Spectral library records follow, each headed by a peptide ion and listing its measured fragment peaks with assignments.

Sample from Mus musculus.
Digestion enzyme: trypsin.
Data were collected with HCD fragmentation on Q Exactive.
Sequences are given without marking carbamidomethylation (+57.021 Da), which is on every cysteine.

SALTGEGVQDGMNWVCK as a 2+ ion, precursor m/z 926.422
(132.501, 137)
(145.812, 144)
(159.077, 168) "b2"
(161.408, 162)
(170.243, 124)
(175.120, 139)
(226.121, 170)
(257.415, 187)
(271.704, 185)
(272.161, 448) "b3"
(307.144, 999) "y2"
(343.246, 218)
(373.213, 441) "b4"
(377.186, 205)
(406.211, 228) "y3"
(414.795, 182)
(592.295, 290) "y4"
(697.352, 300) "b8-H2O"
(706.406, 861)
(808.468, 270)
(894.401, 472) "y7"
(986.477, 274)
(1002.492, 314)
(1009.430, 525) "y8"
(1099.532, 322)
(1137.498, 431) "y9"
(1293.581, 405) "y11"
(1294.559, 342)
(1365.605, 519)
(1401.768, 257)
(1479.642, 562) "y13"
(1580.701, 315) "y14"
(1581.687, 397)
Posterior probability: 0.99

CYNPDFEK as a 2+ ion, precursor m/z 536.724
(84.045, 177) "Imm-E-H2O"
(84.081, 235) "Imm-K-NH3"
(86.097, 999)
(87.056, 170) "Imm-N"
(101.071, 110)
(102.055, 215) "Imm-E"
(110.071, 277)
(114.091, 79)
(120.081, 168) "Imm-F"
(128.094, 56)
(129.066, 126)
(129.102, 284) "y1-H2O"
(130.086, 146) "y1-NH3"
(133.043, 464) "a1"
(136.076, 479) "Imm-Y"
(147.113, 322) "y1"
(158.092, 61)
(159.113, 969)
(161.038, 60)
(175.119, 297)
(187.108, 219)
(200.102, 58)
(205.097, 111)
(209.140, 99)
(212.103, 98)
(213.087, 123)
(233.092, 82)
(237.135, 94)
(240.098, 119)
(249.160, 205)
(251.085, 77)
(258.109, 88)
(258.144, 98) "y2-H2O"
(276.155, 93) "y2"
(279.080, 215)
(290.146, 70)
(296.106, 992) "a2"
(304.161, 146)
(307.075, 58)
(310.176, 70)
(324.101, 176) "b2"
(360.156, 64) "int PDF"
(387.081, 62)
(415.078, 100)
(417.072, 87)
(423.224, 154) "y3"
(433.205, 91)
(438.144, 103) "b3"
(458.243, 155)
(489.199, 84) "int PDFE"
(547.246, 138)
(575.282, 96)
(634.280, 256)
(635.302, 494) "y5"
(703.339, 88)
(732.337, 60)
(747.366, 81)
(749.348, 298) "y6"
(794.381, 94)
(809.454, 88)
(816.419, 93)
(837.450, 94)
(912.409, 70) "y7"
(1004.466, 100)
Posterior probability: 0.99

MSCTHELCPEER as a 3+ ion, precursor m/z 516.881
(110.071, 479) "Imm-H"
(120.081, 160)
(129.103, 821)
(129.112, 87)
(130.086, 140)
(133.043, 187) "Imm-C(cam)"
(136.076, 999)
(143.082, 138)
(143.118, 296)
(146.064, 186)
(147.113, 277)
(158.093, 103) "y1-NH3"
(171.077, 126)
(171.113, 158)
(175.119, 486) "y1"
(186.088, 88)
(187.144, 258)
(188.104, 113)
(191.085, 126) "a2"
(200.103, 126)
(201.124, 180)
(212.103, 117)
(215.139, 118)
(219.080, 139) "b2"
(226.119, 102)
(226.155, 89)
(227.102, 90)
(230.150, 140)
(233.092, 102)
(235.144, 117)
(239.114, 133)
(244.167, 230)
(251.104, 146)
(258.108, 93)
(258.146, 113)
(265.632, 135) "y4++"
(304.162, 305) "y2"
(394.126, 107)
(465.283, 145)
(473.279, 91)
(486.180, 96) "int SCTH"
(508.265, 91)
(508.747, 156)
(530.259, 563) "y4"
(535.240, 243) "y8++"
(585.771, 91) "y9++"
(586.266, 119)
(615.219, 115)
(665.778, 141) "y10++"
(672.427, 120)
(690.287, 275) "y5"
(709.298, 733) "y11++"
(710.291, 304)
(728.303, 115)
(753.331, 188)
(800.461, 98)
(801.468, 465)
(803.370, 328) "y6"
(817.432, 197)
(868.357, 134)
(932.423, 282) "y7"
(933.413, 124)
(988.517, 137)
(1069.479, 105) "y8"
Posterior probability: 0.99

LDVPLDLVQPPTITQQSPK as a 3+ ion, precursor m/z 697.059
(147.113, 78) "y1"
(173.128, 46)
(175.119, 65)
(183.150, 103) "int PL-CO"
(187.144, 51)
(197.128, 46) "int VP"
(199.109, 45) "int PT"
(201.124, 160) "a2"
(211.144, 78) "int PL"
(213.160, 55) "int LV"
(228.134, 63) "int VQ"
(229.118, 275) "b2"
(244.166, 88) "y2"
(255.145, 46)
(272.174, 49)
(286.140, 48)
(303.099, 67)
(315.167, 45)
(326.173, 329) "int PLD"
(328.188, 64) "b3"
(331.198, 48) "y3"
(344.147, 96)
(411.257, 49)
(419.225, 72)
(439.259, 240) "int PLDL"
(500.272, 72)
(500.781, 94)
(525.792, 152)
(532.312, 69)
(538.324, 175) "b5"
(539.799, 66) "y10-H2O++"
(540.315, 48)
(547.269, 55)
(548.805, 999) "y10++"
(587.307, 48)
(639.845, 227)
(649.357, 54)
(653.352, 91) "b6"
(666.384, 138) "int PLDLVQ"
(667.374, 101)
(688.363, 156) "y6"
(688.852, 65)
(689.357, 97)
(730.444, 63)
(764.423, 51)
(766.436, 157) "b7"
(767.427, 97)
(829.894, 55)
(853.442, 57)
(879.447, 70)
(902.486, 107)
(914.936, 48)
(918.453, 66)
(934.459, 47)
(935.453, 53)
(937.985, 50)
(980.523, 48)
(981.519, 73)
(999.553, 294) "y9"
(1078.592, 50) "y10-H2O"
(1096.602, 439) "y10"
(1207.643, 71) "y11-NH3"
(1339.171, 47)
(1430.558, 48)
Posterior probability: 0.99